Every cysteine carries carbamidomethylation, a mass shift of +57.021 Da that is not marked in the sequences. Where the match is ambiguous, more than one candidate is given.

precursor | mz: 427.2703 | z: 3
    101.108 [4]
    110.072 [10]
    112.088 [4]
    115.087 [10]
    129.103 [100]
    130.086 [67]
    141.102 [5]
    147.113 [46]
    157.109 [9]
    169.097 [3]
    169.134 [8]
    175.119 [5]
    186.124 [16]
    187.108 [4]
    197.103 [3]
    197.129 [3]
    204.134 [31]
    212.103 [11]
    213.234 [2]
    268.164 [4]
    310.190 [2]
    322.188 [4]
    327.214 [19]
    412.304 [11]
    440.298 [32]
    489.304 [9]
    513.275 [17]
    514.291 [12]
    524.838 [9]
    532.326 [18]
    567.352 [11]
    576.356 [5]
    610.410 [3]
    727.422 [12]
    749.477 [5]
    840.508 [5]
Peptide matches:
1. RVAILGRPNVGK (99%)
Modified residues: none
Elemental formula: C56H102N20O14
Monoisotopic mass: 1278.7884 Da
Share of listed intensity explained: 75%
Backbone bonds with an ion: 7 of 11
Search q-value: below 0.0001
Measured neutral mass: 1278.789 Da
Identified fragments: imm. K 101.108, imm. R-NH3 112.088, y1-H2O 129.103, y1-NH3 130.086, y1 147.113, y2-H2O 186.124, y2-NH3 187.108, y2 204.134, int(PN) 212.103, b3-NH3 310.190, b3 327.214, a4 412.304, b4 440.298, b9++ 489.304, b11++ 567.352, b6 610.410, y7 727.422, b7-NH3 749.477, y8 840.508

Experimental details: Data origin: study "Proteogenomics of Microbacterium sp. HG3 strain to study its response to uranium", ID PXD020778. organism=Microbacterium sp. Recorded for this sample: strain: HG3. Proteolysis: trypsin. For these measurements the instrument was Q Exactive HF.